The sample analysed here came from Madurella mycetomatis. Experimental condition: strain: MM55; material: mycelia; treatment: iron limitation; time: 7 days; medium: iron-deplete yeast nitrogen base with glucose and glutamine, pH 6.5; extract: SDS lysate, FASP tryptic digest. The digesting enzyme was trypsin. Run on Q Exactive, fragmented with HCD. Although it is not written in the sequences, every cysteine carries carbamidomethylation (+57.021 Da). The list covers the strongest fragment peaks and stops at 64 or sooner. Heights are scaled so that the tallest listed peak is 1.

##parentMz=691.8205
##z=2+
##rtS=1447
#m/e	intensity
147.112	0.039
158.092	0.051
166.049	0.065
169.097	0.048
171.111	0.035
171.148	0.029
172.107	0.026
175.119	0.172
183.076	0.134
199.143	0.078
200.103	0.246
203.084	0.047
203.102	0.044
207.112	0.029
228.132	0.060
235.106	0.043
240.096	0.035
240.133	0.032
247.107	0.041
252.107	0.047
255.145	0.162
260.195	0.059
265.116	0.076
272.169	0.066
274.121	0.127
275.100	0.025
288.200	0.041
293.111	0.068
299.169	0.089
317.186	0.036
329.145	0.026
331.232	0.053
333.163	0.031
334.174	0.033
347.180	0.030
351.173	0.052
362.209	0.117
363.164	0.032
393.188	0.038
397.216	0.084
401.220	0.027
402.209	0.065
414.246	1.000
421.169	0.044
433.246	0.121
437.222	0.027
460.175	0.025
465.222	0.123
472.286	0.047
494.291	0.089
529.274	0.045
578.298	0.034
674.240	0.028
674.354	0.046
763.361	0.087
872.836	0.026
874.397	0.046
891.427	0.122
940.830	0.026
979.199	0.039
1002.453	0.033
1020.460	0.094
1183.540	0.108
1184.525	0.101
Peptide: AQYEQAYDPAAR, almost certain, 99%
Mods: none
Elemental formula: C60H87N17O21
Theoretical neutral mass: 1381.6262 Da
Precursor mass error: +0.1 ppm
Explained intensity: 55%
Bond coverage: 7 of 11
Measured neutral mass: 1381.626 Da
Fragment matches: 414.246 y4 | 200.103 b2 | 175.119 y1 | 183.076 b2-NH3 | 891.427 y8 | 1183.540 y10 | 1020.460 y9 | 763.361 y7 | 397.216 y4-NH3 | 265.116 int YE-CO | 293.111 int YE | 158.092 y1-NH3 | 169.097 int PA | 874.397 y8-NH3 | 529.274 y5 | 421.169 int QYE | 235.106 int AY | 1002.453 y9-H2O | 363.164 b3 | 240.133 int PAA | 207.112 int AY-CO | 437.222 y8-H2O++ | 172.107 a2 | 329.145 int EQA | 275.100 int YE-H2O